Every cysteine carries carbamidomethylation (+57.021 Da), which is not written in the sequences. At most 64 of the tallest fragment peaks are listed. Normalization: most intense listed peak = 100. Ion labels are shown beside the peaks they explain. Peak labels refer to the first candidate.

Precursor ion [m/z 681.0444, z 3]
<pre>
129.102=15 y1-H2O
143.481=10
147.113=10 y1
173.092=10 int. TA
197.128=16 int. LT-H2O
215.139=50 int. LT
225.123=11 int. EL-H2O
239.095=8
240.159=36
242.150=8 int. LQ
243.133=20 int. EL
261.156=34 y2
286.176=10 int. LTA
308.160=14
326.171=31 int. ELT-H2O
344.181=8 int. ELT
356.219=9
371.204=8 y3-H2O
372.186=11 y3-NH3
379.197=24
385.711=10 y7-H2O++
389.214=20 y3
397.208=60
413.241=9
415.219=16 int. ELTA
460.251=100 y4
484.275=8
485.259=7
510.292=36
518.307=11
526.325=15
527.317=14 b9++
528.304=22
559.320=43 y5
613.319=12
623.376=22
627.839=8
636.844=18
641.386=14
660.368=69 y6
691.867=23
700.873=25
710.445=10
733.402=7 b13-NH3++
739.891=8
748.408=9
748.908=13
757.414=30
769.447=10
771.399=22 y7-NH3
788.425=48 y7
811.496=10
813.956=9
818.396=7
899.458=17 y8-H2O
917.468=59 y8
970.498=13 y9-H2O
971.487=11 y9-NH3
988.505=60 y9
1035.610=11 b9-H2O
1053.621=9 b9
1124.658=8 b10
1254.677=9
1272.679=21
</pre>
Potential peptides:
1) KELTALLQK[Formyl]AEQTVAQNK (80%)
2) K[Formyl]ELTALLQKAEQTVAQNK (5%)
Localization is not certain.
Source protein: Mitotic chromosome and X-chromosome-associated protein mix-1 (mix-1, Q09591)
Precursor neutral mass: 2040.111 Da

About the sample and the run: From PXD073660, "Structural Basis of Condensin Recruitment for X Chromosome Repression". The biological material was derived from Caenorhabditis elegans. Proteolysis: trypsin. Measurements were performed with Orbitrap Ascend as the instrument.